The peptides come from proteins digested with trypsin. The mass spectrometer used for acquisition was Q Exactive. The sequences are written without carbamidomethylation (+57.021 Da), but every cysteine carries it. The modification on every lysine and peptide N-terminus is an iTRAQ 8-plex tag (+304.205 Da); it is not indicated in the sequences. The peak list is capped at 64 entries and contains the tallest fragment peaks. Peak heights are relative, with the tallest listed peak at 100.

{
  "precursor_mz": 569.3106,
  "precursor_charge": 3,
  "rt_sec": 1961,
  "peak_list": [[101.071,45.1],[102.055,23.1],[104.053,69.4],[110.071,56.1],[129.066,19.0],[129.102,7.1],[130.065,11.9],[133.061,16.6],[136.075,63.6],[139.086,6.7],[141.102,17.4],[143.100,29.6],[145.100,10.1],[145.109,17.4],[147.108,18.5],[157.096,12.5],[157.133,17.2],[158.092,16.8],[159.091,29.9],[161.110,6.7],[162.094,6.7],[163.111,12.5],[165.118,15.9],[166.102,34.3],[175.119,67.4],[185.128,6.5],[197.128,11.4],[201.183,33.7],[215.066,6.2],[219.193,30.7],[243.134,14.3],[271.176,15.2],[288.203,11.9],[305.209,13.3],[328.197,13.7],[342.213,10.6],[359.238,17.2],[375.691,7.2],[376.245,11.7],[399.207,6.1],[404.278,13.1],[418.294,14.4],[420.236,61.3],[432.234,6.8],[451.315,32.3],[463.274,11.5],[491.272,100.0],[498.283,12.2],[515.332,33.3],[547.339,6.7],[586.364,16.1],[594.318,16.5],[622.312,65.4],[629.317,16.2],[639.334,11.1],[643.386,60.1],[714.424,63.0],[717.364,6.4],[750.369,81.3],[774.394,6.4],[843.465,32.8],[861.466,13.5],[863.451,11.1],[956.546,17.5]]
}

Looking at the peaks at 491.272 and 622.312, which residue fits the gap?
Measured gap 131.040 versus residue mass 131.040: a match to methionine (M).

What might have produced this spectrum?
{"DAMQLEAGAGVAIR": "99%"}

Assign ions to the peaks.
491.272 b2 | 750.369 b4 | 104.053 M immonium | 175.119 y1 | 622.312 b3 | 714.424 y8 | 420.236 b1 | 643.386 y7 | 101.071 Q immonium | 515.332 y5 | 843.465 y9 | 102.055 E immonium | 129.066 AG internal | 956.546 y10 | 157.133 AI-28 internal | 359.238 y3 | 158.092 y1-17 | 594.318 a3 | 586.364 y6 | 271.176 y2-17 | 243.134 LE internal | 305.209 intact tag | 157.096 GV internal | 288.203 y2 | 463.274 a2 | 863.451 b5 | 342.213 y3-17 | 129.102 GV-28 internal | 185.128 AI internal

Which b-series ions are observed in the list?
b1, b2, b3, b4 and b5.